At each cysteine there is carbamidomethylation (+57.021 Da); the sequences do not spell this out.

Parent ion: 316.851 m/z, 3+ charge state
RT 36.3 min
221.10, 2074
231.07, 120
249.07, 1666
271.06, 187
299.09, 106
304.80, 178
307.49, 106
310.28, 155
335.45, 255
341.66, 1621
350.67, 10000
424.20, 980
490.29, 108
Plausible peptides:
1) TFPLHTPK[Label:13C(6)15N(2)] (near certain, 99%)
Modified residues: a heavy SILAC label on K8
Monoisotopic mass: 947.5320 Da
Bonds covered: 2 of 7
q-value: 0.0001
Organism: Staphylococcus aureus
Order not fixed by the main ion series: P3-K8
Annotation:
ion	m/z
a_2 or b_4-H2O++	221.10
b_2	249.07
y_3-H2O	335.45
y_6-H2O++	341.66
y_6++	350.67
y_7++	424.20

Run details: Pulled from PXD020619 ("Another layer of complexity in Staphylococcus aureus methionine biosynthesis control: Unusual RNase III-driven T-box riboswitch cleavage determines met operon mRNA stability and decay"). Sample from Staphylococcus aureus subsp. aureus str. Newman. Digestion: trypsin. Note that fragmentation was by CID. Expect fragment mass errors of up to 0.5 m/z.